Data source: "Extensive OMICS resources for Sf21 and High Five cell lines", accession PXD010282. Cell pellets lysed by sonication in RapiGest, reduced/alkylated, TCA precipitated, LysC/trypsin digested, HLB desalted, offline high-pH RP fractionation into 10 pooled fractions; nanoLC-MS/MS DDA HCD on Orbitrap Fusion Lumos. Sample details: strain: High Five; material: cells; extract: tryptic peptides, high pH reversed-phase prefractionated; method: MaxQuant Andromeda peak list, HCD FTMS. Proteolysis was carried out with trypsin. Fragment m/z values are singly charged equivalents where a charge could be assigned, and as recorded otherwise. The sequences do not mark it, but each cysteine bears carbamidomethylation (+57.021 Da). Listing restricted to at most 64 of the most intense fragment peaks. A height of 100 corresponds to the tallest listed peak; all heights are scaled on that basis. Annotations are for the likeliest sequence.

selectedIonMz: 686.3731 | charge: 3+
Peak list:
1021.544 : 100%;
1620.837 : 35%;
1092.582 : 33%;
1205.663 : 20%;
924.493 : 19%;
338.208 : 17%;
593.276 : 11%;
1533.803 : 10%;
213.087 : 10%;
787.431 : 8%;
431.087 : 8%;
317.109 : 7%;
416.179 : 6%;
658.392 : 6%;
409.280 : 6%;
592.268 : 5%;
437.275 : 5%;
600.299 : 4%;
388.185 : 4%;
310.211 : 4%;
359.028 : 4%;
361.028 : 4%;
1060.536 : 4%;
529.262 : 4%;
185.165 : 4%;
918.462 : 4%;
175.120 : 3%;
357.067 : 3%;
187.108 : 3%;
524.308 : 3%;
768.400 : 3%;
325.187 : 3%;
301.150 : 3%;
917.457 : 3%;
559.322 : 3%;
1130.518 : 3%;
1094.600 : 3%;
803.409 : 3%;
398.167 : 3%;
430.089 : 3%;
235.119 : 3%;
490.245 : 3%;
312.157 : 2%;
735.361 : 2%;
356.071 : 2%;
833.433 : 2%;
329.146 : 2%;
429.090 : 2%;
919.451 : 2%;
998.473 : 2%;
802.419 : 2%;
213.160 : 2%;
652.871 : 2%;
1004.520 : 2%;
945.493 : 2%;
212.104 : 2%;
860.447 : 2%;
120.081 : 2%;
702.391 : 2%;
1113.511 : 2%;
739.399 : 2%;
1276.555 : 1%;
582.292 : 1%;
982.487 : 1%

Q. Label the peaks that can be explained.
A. [(175.120, "y1+ +R"), (559.322, "y5+"), (658.392, "y6+ +V"), (787.431, "y7+ +E"), (924.493, "y8+ +H"), (1021.544, "y9+ +P"), (1092.582, "y10+ +A"), (1205.663, "y11+ +L"), (652.871, "y12++ +V"), (1533.803, "y15+ +GGD"), (1620.837, "y16+ +S"), (338.208, "b3+ +(pyro)-QLL"), (437.275, "b4+ +V"), (524.308, "b5+ +S"), (1004.520, "y9-NH3+"), (735.361, "b8-H2O+"), (310.211, "a3+"), (409.280, "a4+"), (185.165, "int LV-CO"), (187.108, "int VS"), (213.160, "int LV"), (235.119, "int PH"), (301.150, "int VSGG"), (317.109, "int SGGD"), (329.146, "int GGDV")]

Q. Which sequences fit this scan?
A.
#1 (pyro)-QLLVSGGDVLAPHEVAALER - 0.99

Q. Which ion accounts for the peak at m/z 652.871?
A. m/z: 652.871 | Ion: y12++ | Description: the last 12 residues (VLAPHEVAALER), charge 2+

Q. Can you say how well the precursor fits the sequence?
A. The calculated m/z comes out at 686.3724, for an error of +1.1 ppm.